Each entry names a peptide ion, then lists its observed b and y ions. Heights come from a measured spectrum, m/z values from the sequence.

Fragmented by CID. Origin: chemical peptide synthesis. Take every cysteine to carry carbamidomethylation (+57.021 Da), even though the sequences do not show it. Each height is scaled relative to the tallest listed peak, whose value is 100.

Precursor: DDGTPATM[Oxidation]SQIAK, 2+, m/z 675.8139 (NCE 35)
218.150	1	y2
231.061	3	b2
288.083	3	b3
331.234	2	y3
389.130	27	b4
459.293	1	y4
481.752	60	y9(2+)
532.276	4	y10(2+)
546.325	4	y5
557.220	2	b6
560.787	5	y11(2+)
658.268	12	b7
693.360	4	y6
794.408	9	y7
805.303	1	b8
865.445	3	y8
962.498	100	y9
1020.394	1	b10
1133.478	3	b11
1204.515	2	b12

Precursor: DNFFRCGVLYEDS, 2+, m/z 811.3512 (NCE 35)
350.119	11	y3
377.146	5	b3
513.183	30	y4
524.214	3	b4
555.263	5	b9(2+)
623.282	7	y10(2+)
626.267	37	y5
636.795	31	b10(2+)
680.315	20	b5
696.816	16	y11(2+)
701.316	63	b11(2+)
725.335	3	y6
753.838	2	y12(2+)
758.830	31	b12(2+)
782.357	6	y7
840.346	9	b6
897.367	6	b7
942.387	13	y8
996.436	96	b8
1098.488	14	y9
1109.520	100	b9
1245.557	10	y10
1272.583	61	b10
1392.625	2	y11
1401.626	8	b11

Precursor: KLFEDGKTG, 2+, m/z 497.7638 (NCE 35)
177.087	20	y2
242.186	12	b2
305.182	5	y3
362.203	42	y4
389.255	11	b3
409.724	5	b7(2+)
433.716	5	y8(2+)
460.248	46	b8(2+)
477.230	37	y5
518.297	17	b4
606.273	15	y6
633.324	58	b5
690.346	11	b6
753.341	71	y7
818.441	100	b7
866.425	46	y8

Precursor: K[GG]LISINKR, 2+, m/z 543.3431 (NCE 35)
175.119	7	y1
303.214	3	y2
356.229	27	b2
365.732	1	y6(2+)
417.257	17	y3
422.274	3	y7(2+)
456.287	2	b7(2+)
469.313	42	b3
530.341	13	y4
556.345	3	b4
617.373	68	y5
669.429	8	b5
730.457	100	y6
783.472	3	b6
843.541	10	y7
911.567	5	b7

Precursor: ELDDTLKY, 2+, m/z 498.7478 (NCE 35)
182.081	100	y1
243.134	4	b2
310.176	72	y2
377.685	4	y6(2+)
408.211	3	b7(2+)
423.260	28	y3
524.308	22	y4
574.235	3	b5
639.335	13	y5
687.320	10	b6
754.362	28	y6
815.415	19	b7

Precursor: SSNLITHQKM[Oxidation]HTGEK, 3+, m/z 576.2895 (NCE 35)
175.071	2	b2
276.155	2	y2
289.114	10	b3
333.177	2	y3
359.663	2	y6(2+)
402.198	14	b4
423.711	2	y7(2+)
434.225	4	y4
487.740	7	y8(2+)
505.275	11	b9(2+)
515.282	7	b5
556.269	64	y9(2+)
571.283	7	y5
606.793	53	y10(2+)
616.330	2	b6
647.322	7	b11(2+)
663.335	100	y11(2+)
697.846	7	b12(2+)
718.319	11	y6
719.877	36	y12(2+)
726.357	10	b13(2+)
753.389	6	b7
776.899	89	y13(2+)
790.878	21	b14(2+)
820.415	9	y14(2+)
846.414	2	y7
881.448	2	b8
974.472	1	y8

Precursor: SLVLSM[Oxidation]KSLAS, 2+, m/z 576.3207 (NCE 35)
177.087	2	y2
201.123	3	b2
300.192	8	b3
413.276	6	b4
426.728	1	y8(2+)
431.739	2	b8(2+)
476.263	10	y9(2+)
488.281	10	b9(2+)
500.308	5	b5
505.298	4	y5
523.799	100	b10(2+)
532.805	1	y10(2+)
647.343	3	b6
652.333	5	y6
739.365	11	y7
775.438	1	b7
852.450	10	y8
862.470	4	b8
951.518	3	y9
975.554	24	b9
1046.591	2	b10

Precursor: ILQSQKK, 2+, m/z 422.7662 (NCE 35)
147.113	16	y1
227.175	26	b2
275.208	3	y2
309.682	16	y5(2+)
355.234	9	b3
366.224	82	y6(2+)
403.266	4	y3
442.266	2	b4
490.298	46	y4
570.325	6	b5
618.357	100	y5
698.420	24	b6
731.441	35	y6

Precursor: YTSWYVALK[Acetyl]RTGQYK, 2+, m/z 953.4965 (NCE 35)
310.176	5	y2
438.235	3	y3
495.256	8	y4
518.301	6	y8(2+)
538.230	2	b4
577.798	3	b9(2+)
596.304	19	y5
603.354	4	y10(2+)
655.848	3	b10(2+)
684.885	7	y11(2+)
701.293	3	b5
734.883	5	b12(2+)
752.405	41	y6
777.925	20	y12(2+)
798.912	5	b13(2+)
800.361	3	b6
821.441	44	y13(2+)
871.398	15	b7
871.965	7	y14(2+)
880.444	6	b14(2+)
922.510	55	y7
984.483	3	b8
1035.595	49	y8
1106.632	100	y9
1154.588	3	b9
1205.700	57	y10
1310.689	28	b10
1368.763	34	y11
1411.737	15	b11
1468.758	10	b12
1554.843	3	y12
1596.817	25	b13
1641.875	4	y13
1759.880	8	b14

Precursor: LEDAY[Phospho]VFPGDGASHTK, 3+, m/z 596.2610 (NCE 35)
243.134	13	b2
248.160	2	y2
300.659	2	y6(2+)
358.161	6	b3
385.219	2	y3
429.198	2	b4
435.209	82	y9(2+)
472.251	5	y4
508.743	10	y10(2+)
543.289	3	y5
558.278	5	y11(2+)
600.310	3	y6
672.228	6	b5
679.792	10	y12(2+)
715.337	20	y7
770.311	3	b14(2+)
771.296	24	b6
772.358	100	y8
820.835	2	b15(2+)
837.346	10	y15(2+)
869.411	33	y9
918.365	29	b7
1016.480	5	y10
1115.548	2	y11

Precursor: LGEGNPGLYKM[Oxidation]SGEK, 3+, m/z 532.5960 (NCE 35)
171.113	7	b2
300.155	3	b3
429.705	2	y7(2+)
471.220	1	b5
486.247	1	y8(2+)
514.758	9	y9(2+)
515.272	3	b10(2+)
563.284	15	y10(2+)
620.306	6	y11(2+)
648.816	34	y12(2+)
660.816	3	b13(2+)
695.339	6	y6
713.338	66	y13(2+)
725.338	3	b14(2+)
741.848	100	y14(2+)